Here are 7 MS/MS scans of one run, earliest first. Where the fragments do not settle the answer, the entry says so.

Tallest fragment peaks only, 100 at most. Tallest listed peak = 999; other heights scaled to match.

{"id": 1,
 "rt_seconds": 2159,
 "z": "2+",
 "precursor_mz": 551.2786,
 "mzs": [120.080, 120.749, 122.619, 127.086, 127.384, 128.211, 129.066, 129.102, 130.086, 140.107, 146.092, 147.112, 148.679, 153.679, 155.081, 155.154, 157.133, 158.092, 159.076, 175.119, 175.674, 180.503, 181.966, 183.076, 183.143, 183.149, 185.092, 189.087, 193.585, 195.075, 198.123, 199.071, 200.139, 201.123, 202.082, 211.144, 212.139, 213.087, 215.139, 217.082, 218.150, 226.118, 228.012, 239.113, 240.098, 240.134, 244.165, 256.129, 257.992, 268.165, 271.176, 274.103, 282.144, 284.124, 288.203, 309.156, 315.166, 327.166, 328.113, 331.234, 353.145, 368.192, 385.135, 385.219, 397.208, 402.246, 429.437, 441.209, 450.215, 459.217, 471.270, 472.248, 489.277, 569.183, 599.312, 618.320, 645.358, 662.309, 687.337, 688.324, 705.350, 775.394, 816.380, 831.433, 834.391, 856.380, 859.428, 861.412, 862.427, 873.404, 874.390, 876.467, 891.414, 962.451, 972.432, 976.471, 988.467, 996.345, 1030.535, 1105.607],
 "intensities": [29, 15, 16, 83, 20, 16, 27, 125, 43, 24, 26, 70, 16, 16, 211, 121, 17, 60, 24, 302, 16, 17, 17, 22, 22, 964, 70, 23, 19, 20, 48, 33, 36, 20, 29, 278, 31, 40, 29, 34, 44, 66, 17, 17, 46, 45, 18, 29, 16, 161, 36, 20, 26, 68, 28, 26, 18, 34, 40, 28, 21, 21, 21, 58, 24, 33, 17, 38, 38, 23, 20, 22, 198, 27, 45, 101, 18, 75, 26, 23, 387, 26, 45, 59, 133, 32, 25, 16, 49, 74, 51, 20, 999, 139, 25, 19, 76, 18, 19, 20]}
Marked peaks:
175.119 → y1 +R
288.203 → y2 +L
402.246 → y3 +N
489.277 → y4 +S
618.320 → y5 +E
705.350 → y6 +S
834.391 → y7 +E
891.414 → y8 +G
962.451 → y9 +A
140.107 → b1 +(+26.02)-L
211.144 → b2 +A
268.165 → b3 +G
397.208 → b4 +E
158.092 → y1-NH3
271.176 → y2-NH3
385.219 → y3-NH3
471.270 → y4-H2O
472.248 → y4-NH3
687.337 → y6-H2O
688.324 → y6-NH3
816.380 → y7-H2O
873.404 → y8-H2O
874.390 → y8-NH3
183.149 → a2
129.066 → internal-AG
189.087 → internal-ES-CO
199.071 → internal-ES-H2O
202.082 → internal-SN
217.082 → internal-ES
274.103 → internal-GES
315.166 → internal-SNL
Proposed sequence: (+26.02)-LAGESESNLR
Certainty: very likely
PTMs: an acetaldehyde adduct on the N-terminus | Error: -3.2 ppm | Intensity explained: 63% | Bond coverage: 9 of 9 | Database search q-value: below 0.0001 | From protein: Transitional endoplasmic reticulum ATPase (VCP, P55072) | Protein's organism: Homo sapiens

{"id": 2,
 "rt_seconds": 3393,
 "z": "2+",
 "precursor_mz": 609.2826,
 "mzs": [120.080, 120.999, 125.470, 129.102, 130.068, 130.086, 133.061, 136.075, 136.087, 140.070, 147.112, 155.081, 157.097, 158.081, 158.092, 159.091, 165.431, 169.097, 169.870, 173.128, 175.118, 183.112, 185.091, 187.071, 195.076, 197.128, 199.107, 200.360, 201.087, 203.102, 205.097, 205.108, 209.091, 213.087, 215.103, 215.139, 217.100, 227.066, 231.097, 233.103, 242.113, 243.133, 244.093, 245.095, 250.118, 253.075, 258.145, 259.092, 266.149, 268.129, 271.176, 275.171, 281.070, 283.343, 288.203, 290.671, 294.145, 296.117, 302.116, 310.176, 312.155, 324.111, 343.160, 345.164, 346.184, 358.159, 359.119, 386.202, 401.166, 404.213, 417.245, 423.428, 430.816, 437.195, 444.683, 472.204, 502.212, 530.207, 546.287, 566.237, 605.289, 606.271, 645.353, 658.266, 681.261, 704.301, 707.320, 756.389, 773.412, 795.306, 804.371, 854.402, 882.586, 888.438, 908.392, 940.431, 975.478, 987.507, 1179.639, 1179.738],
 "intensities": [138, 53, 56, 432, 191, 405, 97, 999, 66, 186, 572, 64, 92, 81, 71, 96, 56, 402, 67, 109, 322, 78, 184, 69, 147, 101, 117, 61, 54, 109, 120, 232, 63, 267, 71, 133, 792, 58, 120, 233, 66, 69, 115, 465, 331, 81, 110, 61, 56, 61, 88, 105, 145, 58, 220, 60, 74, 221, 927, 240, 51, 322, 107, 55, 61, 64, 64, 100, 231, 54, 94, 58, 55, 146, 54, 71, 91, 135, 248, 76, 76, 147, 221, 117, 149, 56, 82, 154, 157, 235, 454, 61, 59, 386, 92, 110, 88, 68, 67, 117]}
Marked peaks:
147.112 → y1 +K
310.176 → y2 +Y
324.111 → b2 +(+26.02)-C(+57.02)H
437.195 → b3 +L
566.237 → b4 +E
681.261 → b5 +D
795.306 → b6 +N
908.392 → b7 +L
129.102 → y1-H2O
130.086 → y1-NH3
296.117 → a2
343.160 → internal-DNL
358.159 → internal-LED
359.119 → internal-EDN
472.204 → internal-LEDN
136.075 → imm Y
Proposed sequence: (+26.02)-C(+57.02)HLEDNLYK
Certainty: likely

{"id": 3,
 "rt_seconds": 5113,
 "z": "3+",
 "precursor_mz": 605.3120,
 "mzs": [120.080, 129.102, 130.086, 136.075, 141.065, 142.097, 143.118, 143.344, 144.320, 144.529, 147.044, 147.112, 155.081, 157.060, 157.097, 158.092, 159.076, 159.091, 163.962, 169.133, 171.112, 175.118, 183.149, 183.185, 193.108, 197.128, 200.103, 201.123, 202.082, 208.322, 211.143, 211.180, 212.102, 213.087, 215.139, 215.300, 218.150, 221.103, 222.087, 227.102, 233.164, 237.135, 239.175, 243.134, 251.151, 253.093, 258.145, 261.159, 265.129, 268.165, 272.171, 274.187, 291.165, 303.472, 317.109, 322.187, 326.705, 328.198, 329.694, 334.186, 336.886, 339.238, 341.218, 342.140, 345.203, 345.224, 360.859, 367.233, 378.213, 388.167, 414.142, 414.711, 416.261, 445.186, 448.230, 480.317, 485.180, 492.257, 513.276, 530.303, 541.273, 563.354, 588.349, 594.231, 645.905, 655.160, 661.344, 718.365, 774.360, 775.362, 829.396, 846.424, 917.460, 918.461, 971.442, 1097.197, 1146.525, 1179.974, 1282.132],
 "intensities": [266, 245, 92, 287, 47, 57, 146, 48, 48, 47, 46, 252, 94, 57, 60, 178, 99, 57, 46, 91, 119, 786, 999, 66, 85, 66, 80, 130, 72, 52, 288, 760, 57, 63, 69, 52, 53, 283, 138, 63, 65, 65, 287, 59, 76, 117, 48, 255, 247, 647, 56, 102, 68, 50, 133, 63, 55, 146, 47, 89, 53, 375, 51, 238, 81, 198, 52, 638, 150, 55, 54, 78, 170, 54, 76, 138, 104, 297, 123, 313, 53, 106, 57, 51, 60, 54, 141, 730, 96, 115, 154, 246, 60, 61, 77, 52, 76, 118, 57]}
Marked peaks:
175.118 → y1 +R
274.187 → y2 +V
345.224 → y3 +A
416.261 → y4 +A
530.303 → y5 +N
661.344 → y6 +M
718.365 → y7 +G
846.424 → y8 +Q
917.460 → y9 +A
1146.525 → y12 +GGD
211.143 → b2 +(+26.02)-AI
268.165 → b3 +G
367.233 → b4 +V
480.317 → b5 +L
158.092 → y1-NH3
328.198 → y3-NH3
513.276 → y5-NH3
829.396 → y8-NH3
563.354 → b6-H2O
183.149 → a2
339.238 → a4
129.102 → internal-GV-CO
143.118 → internal-IG-CO
157.097 → internal-GV
171.112 → internal-IG
197.128 → internal-LT-H2O
200.103 → internal-AQ
202.082 → internal-SGG
215.139 → internal-LT
317.109 → internal-SGGD
388.167 → internal-AQGM
918.461 → y9 M+1
Proposed sequence: (+26.02)-AIGVLTSGGDAQGMNAAVR
Certainty: very likely
PTMs: an acetaldehyde adduct on the N-terminus | Error: -0.6 ppm | Intensity explained: 52% | Bond coverage: 14 of 18 | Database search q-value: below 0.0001

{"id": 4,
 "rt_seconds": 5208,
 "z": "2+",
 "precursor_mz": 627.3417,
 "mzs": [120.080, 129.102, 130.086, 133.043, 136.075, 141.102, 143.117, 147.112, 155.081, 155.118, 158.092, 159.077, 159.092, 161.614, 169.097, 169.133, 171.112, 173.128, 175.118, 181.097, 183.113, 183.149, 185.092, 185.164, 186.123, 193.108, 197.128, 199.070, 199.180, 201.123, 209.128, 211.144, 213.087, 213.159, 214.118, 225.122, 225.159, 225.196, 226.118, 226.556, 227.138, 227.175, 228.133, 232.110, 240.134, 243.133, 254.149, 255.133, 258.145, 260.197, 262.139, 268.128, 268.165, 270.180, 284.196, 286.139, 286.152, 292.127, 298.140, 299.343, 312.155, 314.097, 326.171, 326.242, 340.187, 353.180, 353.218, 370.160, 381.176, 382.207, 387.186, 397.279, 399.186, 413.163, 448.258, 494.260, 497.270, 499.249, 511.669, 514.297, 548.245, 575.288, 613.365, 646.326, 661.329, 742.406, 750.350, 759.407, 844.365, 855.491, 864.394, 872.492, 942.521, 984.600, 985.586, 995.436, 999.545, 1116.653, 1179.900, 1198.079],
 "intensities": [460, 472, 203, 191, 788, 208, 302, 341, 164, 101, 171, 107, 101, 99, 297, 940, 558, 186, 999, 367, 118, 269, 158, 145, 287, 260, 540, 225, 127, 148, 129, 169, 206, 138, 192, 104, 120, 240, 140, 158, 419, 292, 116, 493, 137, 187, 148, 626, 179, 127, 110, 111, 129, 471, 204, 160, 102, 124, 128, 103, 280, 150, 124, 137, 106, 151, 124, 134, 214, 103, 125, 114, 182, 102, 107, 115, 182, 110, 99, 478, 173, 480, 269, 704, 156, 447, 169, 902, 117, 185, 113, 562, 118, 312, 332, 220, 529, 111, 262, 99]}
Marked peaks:
175.118 → y1 +R
514.297 → y4 +PLE
613.365 → y5 +V
742.406 → y6 +E
855.491 → y7 +L
942.521 → y8 +S
999.545 → y9 +G
255.133 → b2 +(+26.02)-ID
312.155 → b3 +G
399.186 → b4 +S
158.092 → y1-NH3
286.152 → y2-H2O
497.270 → y4-NH3
381.176 → b4-H2O
494.260 → b5-H2O
227.138 → a2
240.134 → internal-GSL-H2O
258.145 → internal-GSL
326.171 → internal-EVP
340.187 → internal-PLE
387.186 → internal-GSLE
Proposed sequence: (+26.02)-IDGSLEVPLER
Certainty: very likely
PTMs: an acetaldehyde adduct on the N-terminus | Error: +2.0 ppm | Intensity explained: 24% | Bond coverage: 7 of 10 | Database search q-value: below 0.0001 | From protein: Integrator complex subunit 13 (INTS13, Q9NVM9) | Protein's organism: Homo sapiens

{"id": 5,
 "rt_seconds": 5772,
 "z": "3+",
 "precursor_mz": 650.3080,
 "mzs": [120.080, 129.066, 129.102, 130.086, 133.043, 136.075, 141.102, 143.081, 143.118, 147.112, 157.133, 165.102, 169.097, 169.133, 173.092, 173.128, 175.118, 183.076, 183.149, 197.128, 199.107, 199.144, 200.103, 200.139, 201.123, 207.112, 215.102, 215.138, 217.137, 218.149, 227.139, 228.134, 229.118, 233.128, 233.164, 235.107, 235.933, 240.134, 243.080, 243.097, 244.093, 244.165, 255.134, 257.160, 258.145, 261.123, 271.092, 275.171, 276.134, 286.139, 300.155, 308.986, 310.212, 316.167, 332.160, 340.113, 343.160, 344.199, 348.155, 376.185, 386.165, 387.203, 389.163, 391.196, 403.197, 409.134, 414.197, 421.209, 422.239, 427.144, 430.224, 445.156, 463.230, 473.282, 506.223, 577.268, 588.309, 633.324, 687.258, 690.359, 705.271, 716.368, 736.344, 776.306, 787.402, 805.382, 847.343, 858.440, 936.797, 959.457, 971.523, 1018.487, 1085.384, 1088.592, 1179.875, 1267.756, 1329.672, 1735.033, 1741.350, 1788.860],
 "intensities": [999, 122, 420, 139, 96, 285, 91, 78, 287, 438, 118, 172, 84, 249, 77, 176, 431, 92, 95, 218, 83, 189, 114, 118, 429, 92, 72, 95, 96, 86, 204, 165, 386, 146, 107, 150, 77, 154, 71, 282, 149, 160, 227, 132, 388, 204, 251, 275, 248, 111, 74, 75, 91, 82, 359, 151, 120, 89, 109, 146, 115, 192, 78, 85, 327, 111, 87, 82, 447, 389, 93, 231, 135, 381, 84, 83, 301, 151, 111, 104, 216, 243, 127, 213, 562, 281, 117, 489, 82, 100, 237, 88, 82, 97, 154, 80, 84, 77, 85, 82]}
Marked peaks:
175.118 → y1 +R
473.282 → y4 +VAQ
588.309 → y5 +D
716.368 → y6 +Q
787.402 → y7 +A
858.440 → y8 +A
971.523 → y9 +L
271.092 → b2 +(+26.02)-DE
445.156 → b4 +SS
705.271 → b6 +PY
776.306 → b7 +A
847.343 → b8 +A
421.209 → y8-NH3²⁺
340.113 → b3-H2O
427.144 → b4-H2O
687.258 → b6-H2O
243.097 → a2
286.139 → internal-DVA
316.167 → internal-AML
332.160 → internal-PYA
343.160 → internal-QDV
348.155 → internal-SPY
386.165 → internal-AAQD
387.203 → internal-AAML
403.197 → internal-PYAA
414.197 → internal-AQDV
136.075 → imm Y
Proposed sequence: (+26.02)-DESSPYAAMLAAQDVAQR
Certainty: very likely
PTMs: an acetaldehyde adduct on the N-terminus | Error: +1.3 ppm | Intensity explained: 35% | Bond coverage: 12 of 17 | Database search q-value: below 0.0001 | From protein: Small ribosomal subunit protein uS11 (RPS14, P62263) | Protein's organism: Homo sapiens

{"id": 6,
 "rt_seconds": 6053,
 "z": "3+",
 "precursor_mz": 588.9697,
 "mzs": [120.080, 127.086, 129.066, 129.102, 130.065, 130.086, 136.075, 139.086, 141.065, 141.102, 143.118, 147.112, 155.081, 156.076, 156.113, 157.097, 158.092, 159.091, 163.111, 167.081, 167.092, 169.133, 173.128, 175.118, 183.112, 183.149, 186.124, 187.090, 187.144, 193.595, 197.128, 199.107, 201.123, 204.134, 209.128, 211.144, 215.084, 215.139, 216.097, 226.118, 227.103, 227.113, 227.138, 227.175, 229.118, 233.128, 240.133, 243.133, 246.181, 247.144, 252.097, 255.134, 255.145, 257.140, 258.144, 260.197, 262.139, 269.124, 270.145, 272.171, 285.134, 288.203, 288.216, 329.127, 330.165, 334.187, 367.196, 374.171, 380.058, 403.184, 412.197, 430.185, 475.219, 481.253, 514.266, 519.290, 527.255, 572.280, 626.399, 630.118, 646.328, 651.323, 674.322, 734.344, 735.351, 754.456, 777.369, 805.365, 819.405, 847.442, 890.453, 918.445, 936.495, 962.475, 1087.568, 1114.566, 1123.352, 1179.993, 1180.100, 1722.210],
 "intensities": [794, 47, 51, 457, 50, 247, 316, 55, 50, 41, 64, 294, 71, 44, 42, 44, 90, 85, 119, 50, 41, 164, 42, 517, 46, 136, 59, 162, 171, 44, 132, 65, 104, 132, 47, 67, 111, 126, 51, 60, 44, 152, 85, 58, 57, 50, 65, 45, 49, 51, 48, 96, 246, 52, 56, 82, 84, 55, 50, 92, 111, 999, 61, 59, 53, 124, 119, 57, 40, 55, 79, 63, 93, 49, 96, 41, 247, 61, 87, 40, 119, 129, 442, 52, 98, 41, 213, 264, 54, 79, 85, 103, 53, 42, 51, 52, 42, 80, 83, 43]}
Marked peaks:
147.112 → y1 +K
204.134 → y2 +G
367.196 → y3 +Y
514.266 → y4 +F
651.323 → y5 +H
847.442 → y7 +PV
527.255 → b4
674.322 → b5 +F
805.365 → b6 +M
403.184 → b6²⁺
918.445 → b7 +L
1114.566 → b9 +PV
129.102 → y1-H2O
130.086 → y1-NH3
186.124 → y2-H2O
227.113 → b2-NH3
646.328 → a5
777.369 → a6
890.453 → a7
334.187 → internal-PVH
481.253 → internal-PVHF
120.080 → imm F
136.075 → imm Y
Proposed sequence: SRPE(+57.02)FMLPVHFYGK
Certainty: toss-up
Competing matches: (+57.02)-SRPEFMLPVHFYGK (long shot)
The doubt is over which residue is modified.

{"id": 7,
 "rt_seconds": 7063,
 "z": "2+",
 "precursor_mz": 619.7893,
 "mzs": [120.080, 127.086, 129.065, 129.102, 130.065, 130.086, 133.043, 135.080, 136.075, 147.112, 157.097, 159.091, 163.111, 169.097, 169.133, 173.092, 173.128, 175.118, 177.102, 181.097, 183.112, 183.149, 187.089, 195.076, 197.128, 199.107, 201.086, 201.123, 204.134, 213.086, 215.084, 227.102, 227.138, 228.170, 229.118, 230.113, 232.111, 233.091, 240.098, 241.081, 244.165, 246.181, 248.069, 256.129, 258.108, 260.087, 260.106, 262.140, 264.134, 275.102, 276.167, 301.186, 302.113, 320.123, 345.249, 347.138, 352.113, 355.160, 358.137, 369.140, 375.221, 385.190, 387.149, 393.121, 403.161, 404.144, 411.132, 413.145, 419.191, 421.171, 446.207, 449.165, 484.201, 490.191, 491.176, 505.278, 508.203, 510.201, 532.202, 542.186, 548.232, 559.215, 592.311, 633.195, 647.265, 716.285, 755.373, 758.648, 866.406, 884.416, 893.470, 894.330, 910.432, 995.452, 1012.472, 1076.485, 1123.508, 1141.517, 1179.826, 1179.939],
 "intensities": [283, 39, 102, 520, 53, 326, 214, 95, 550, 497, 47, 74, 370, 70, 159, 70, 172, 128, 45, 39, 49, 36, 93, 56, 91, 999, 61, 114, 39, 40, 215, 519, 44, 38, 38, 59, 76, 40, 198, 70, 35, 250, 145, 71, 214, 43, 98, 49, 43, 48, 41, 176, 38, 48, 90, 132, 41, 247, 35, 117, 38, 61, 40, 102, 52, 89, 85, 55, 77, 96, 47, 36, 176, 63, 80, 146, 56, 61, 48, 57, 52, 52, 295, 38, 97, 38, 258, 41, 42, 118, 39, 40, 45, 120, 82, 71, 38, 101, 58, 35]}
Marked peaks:
147.112 → y1 +K
246.181 → y2 +V
345.249 → y3 +V
505.278 → y4 +C(+57.02)
592.311 → y5 +S
755.373 → y6 +Y
884.416 → y7 +E
1012.472 → y8 +Q
1141.517 → y9 +E
227.102 → b2 +PE
355.160 → b3 +Q
484.201 → b4 +E
647.265 → b5 +Y
894.330 → b7 +SC(+57.02)
129.102 → y1-H2O
130.086 → y1-NH3
228.170 → y2-H2O
866.406 → y7-H2O
995.452 → y8-NH3
1123.508 → y9-H2O
716.285 → b6-H2O
199.107 → a2
230.113 → internal-EQ-CO
232.111 → internal-C(+57.02)V-CO
240.098 → internal-EQ-H2O
248.069 → internal-SC(+57.02)
258.108 → internal-EQ
260.106 → internal-C(+57.02)V
347.138 → internal-SC(+57.02)V
369.140 → internal-EQE-H2O
387.149 → internal-EQE
393.121 → internal-YSC(+57.02)-H2O
403.161 → internal-QEY-H2O
411.132 → internal-YSC(+57.02)
421.171 → internal-QEY
446.207 → internal-SC(+57.02)VV
508.203 → internal-QEYS
510.201 → internal-YSC(+57.02)V
133.043 → imm C(cam)
136.075 → imm Y
Proposed sequence: PEQEYSC(+57.02)VVK
Certainty: near certain
PTMs: carbamidomethylation on C7 | Error: -0.7 ppm | Intensity explained: 62% | Bond coverage: 9 of 9 | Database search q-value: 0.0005 | From protein: Proliferating cell nuclear antigen (PCNA, P12004) | Protein's organism: Homo sapiens | Specificity: one end was not made by the enzyme

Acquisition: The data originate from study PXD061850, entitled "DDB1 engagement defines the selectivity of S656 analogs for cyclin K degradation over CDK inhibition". The biological source of the sample is Homo sapiens. OCI-AML5 cells treated with DMSO or 8 µM S656 for 5 h, lysed in Triton X-100 buffer, trypsin digested; Q Exactive HF with FAIMS stepping six compensation voltages, m/z 540-661 window; PEAKS X Pro and DEP analysis. Sample details: strain: OCI-AML5; material: cells. Protease for the digest: trypsin. Instrument used: Q Exactive HF. Fragmentation used: HCD.